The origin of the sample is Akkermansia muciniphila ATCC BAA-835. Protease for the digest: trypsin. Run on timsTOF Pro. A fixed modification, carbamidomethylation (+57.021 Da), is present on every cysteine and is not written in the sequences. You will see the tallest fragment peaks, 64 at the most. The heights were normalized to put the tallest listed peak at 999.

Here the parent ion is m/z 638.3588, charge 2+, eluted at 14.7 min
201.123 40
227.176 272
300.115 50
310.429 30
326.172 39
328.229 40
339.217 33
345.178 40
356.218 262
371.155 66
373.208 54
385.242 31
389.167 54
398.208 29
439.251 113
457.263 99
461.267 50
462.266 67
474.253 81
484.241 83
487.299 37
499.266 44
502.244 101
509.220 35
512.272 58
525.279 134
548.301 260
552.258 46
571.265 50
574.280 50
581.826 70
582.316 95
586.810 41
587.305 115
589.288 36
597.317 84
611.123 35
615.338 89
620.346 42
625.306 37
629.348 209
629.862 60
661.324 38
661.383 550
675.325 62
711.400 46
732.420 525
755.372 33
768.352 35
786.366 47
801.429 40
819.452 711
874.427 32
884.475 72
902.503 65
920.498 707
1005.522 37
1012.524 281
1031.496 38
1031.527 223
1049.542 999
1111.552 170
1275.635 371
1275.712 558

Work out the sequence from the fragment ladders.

The precursor is at m/z 638.3588, its charge is 2+, and its neutral mass is 1274.703 Da.

In the y series, reading runs from the C-terminus and begins at water plus a proton (19.018):
y ion 461.267: +442.249 = a gap, left open
y ion 548.301: +87.034 = S
y ion 661.383: +113.082 = L/I
y ion 732.420: +71.037 = A
y ion 819.452: +87.032 = S
y ion 920.498: +101.046 = T
y ion 1049.542: +129.044 = E
MH+ minus the last y ion: 226.17 = perhaps L/I + L/I

b fragments, read from the N-terminus, starting with one proton (1.007):
b2 227.176: +226.169 = perhaps L/I + L/I
b3 356.218: +129.042 = E
b4 457.263: +101.045 = T
b6 615.338: +158.075 = a gap that fits A + S, or G + T (order open)

That gives <226.169>ETSALS<442.249>; these steps do not settle the rest. Read L as L or I.

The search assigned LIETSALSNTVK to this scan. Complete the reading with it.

226.169: LI, 226.168 by calculation
442.249: NTVK, 442.254 by calculation
Its calculated mass is 1274.708 Da, and the precursor gives 1274.703.

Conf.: 0.99
Peak labels:
461.267: y4
548.301: y5
661.383: y6
732.420: y7
819.452: y8
920.498: y9
1049.542: y10
525.279: y10^2
581.826: y11^2
227.176: b2
356.218: b3
457.263: b4
615.338: b6
902.503: y9-H2O
1031.527: y10-H2O
439.251: b4-H2O
597.317: b6-H2O
1012.524: b10-H2O
629.348: p-H2O^2
1275.712: p
201.123: LS internal
373.208: TSAL internal
389.167: ETSA internal